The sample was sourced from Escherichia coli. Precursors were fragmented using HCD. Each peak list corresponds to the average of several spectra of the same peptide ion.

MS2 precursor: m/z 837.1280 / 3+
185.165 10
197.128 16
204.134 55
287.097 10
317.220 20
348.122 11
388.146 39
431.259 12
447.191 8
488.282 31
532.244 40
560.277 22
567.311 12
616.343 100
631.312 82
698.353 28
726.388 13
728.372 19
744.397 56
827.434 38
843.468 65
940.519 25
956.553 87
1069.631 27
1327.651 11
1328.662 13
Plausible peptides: {"VAEM[Oxidation]LAPVLTGNDLILVQGAGNIGK": "confident"}
Modified residues: oxidation on M4; Molecular formula: C110H189N29O35S; Share of listed intensity explained: 91%; Protein match: UDP-N-acetylmuramate--L-alanine ligase (murC, P17952); Residues: 446-470; Taxon: Escherichia coli
Labelled peaks:
197.128	internal-PV
204.134	y2
287.097	internal-GND
317.220	y3
348.122	internal-AEM[Oxidation]
388.146	internal-TGND
431.259	y4
447.191	b4
488.282	y5
560.277	b5
567.311	b6-CH4SO
616.343	y7
631.312	b6
726.388	y15-NH3²⁺
728.372	b7
744.397	y8
827.434	b8
843.468	y9
940.519	b9
956.553	y10
1069.631	y11
1327.651	b13
1328.662	b13 iso1